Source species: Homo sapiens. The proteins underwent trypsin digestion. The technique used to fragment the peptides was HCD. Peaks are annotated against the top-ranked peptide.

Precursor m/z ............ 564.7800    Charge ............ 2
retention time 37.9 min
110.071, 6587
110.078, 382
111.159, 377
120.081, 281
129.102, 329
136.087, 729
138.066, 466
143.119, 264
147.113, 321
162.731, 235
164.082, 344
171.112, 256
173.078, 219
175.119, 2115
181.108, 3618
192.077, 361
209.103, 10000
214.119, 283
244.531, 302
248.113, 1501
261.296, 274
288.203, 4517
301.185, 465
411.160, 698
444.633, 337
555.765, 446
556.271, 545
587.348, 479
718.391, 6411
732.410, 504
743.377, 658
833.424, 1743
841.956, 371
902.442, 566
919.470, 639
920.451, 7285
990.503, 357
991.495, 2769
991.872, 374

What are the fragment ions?
110.07 [imm H], 143.12 [internal-LG-CO], 171.11 [internal-LG], 175.12 [y1], 181.11 [a2], 209.10 [b2], 288.20 [y2], 411.16 [b4], 555.77 [precursor-H2O++], 556.27 [precursor-H2O++ iso1], 587.35 [y5], 718.39 [y6], 833.42 [y7], 902.44 [y8-H2O], 920.45 [y8], 991.50 [y9]

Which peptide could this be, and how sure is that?
  HASN(deam)MLGELR - 0.90

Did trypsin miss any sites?
No missed cleavages.

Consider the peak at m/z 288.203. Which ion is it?
The ion at m/z 288.203 is y2, corresponding to the last 2 residues (LR), charge 1+.